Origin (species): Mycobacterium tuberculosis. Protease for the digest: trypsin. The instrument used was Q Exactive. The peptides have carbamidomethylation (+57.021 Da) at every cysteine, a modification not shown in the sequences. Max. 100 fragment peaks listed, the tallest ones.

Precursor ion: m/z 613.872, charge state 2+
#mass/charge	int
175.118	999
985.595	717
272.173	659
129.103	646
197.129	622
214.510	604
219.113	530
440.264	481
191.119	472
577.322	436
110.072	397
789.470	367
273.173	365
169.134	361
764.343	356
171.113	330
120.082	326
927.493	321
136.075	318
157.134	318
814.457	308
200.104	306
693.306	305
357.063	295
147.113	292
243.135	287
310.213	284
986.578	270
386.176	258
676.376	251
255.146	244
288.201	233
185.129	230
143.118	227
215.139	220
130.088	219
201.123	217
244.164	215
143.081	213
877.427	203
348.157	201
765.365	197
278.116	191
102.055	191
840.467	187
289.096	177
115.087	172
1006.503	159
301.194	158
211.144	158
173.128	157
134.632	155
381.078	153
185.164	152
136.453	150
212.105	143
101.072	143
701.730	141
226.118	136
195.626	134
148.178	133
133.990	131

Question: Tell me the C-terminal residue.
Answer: R (arginine).

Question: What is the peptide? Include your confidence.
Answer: AAVPVLVHPAPR (firm)

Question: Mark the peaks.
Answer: 110.072 = immonium H, 115.087 = a2, 143.081 = b2, 175.118 = y1, 255.146 = y2-17, 272.173 = y2, 310.213 = int. PVL, 440.264 = y4, 577.322 = y5, 676.376 = y6, 789.470 = y7, 985.595 = y9